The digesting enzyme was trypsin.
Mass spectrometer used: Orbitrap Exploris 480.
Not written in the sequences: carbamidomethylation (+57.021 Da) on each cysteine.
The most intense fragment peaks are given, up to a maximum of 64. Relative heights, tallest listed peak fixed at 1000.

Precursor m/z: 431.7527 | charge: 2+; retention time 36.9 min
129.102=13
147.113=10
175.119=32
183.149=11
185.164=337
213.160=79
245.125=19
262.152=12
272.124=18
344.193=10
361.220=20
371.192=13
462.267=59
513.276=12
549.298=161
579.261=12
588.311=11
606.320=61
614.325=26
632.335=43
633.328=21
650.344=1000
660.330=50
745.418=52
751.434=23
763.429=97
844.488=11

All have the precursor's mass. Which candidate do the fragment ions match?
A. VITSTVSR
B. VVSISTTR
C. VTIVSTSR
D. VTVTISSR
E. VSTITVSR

A
b and y ions matched in the spectrum: 8 for A, 2 for B, 4 for C, 4 for D and 5 for E.

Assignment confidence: 99%
Labelled peaks: {"650.344": "y6+", "185.164": "a2+", "549.298": "y5+", "763.429": "y7+", "213.160": "b2+", "462.267": "y4+", "745.418": "y7-H2O+", "632.335": "y6-H2O+", "175.119": "y1+", "361.220": "y3+", "245.125": "y2-NH3+", "262.152": "y2+", "344.193": "y3-NH3+"}